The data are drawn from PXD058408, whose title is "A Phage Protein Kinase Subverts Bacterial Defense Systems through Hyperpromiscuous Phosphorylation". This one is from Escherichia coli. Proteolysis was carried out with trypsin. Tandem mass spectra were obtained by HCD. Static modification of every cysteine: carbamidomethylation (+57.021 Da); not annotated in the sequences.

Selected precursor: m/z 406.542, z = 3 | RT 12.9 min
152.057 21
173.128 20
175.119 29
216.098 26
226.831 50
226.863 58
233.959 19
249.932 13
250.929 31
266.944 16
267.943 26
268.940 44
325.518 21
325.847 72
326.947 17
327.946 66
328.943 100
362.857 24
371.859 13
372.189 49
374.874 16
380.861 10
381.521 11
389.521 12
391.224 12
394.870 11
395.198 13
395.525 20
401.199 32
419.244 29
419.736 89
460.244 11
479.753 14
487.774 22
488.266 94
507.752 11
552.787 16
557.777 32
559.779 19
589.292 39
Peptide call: VSQEGKPSETR
Chance of being right: 90%
Modified residues: none
Formula: C49H84N16O20
Calculated monoisotopic mass: 1216.6048 Da
Share of listed intensity explained: 8%
Source protein: Ribosomal large subunit pseudouridine synthase C (rluC, Q8X8J3)
Protein's organism: Escherichia coli
Order not fixed by the main ion series: S2-K6, P7-T10
Fragment assignments:
175.119  y1
507.752  y9-NH3^2
559.779  y10^2
589.292  y5